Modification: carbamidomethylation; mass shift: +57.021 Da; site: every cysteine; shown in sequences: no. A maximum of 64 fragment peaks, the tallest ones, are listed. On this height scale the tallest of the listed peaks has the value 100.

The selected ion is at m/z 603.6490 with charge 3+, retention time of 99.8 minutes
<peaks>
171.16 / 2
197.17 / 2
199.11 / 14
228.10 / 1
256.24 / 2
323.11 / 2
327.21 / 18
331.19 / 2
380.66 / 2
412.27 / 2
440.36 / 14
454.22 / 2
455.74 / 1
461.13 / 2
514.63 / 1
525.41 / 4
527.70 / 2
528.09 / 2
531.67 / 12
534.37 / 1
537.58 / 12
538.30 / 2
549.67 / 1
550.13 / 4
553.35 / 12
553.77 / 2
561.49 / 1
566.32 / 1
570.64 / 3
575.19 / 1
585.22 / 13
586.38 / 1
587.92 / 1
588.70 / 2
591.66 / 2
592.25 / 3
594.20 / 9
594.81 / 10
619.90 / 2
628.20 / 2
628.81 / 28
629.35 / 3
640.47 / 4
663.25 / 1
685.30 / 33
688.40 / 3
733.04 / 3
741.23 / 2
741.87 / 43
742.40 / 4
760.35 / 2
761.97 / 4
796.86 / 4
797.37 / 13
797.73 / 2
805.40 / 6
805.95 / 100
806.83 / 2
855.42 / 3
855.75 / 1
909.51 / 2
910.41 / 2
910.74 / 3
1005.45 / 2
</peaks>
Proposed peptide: VVQLLSDFFN(deam)GKEPSK
Confidence: probable
Modifications: deamidation on N10
Explained intensity: 73%
Cleavages seen: 7 of 15
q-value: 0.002
Neutral mass: 1807.925 Da
Fragment annotation: 199.11 b2, 323.11 y6++, 327.21 b3, 412.27 a4, 440.36 b4, 531.67 y14-H2O+++, 537.58 y14+++, 553.35 b5, 570.64 y15+++, 585.22 y10++, 628.81 y11++, 640.47 b6, 685.30 y12++, 733.04 y13-H2O++, 741.87 y13++, 796.86 y14-H2O++, 805.95 y14++, 855.42 y15++

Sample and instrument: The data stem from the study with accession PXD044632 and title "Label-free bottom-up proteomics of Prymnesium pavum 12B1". Taxonomy: Prymnesium parvum. Sample details: strain: 12B1; material: lyophilized cell pellet; extract: tryptic peptides (urea/SDS lysate). Peptides were generated by digestion with trypsin. The measurements used Orbitrap Fusion as the mass spectrometer and CID for fragmentation. MS2 resolution: low (0.5 m/z tolerance).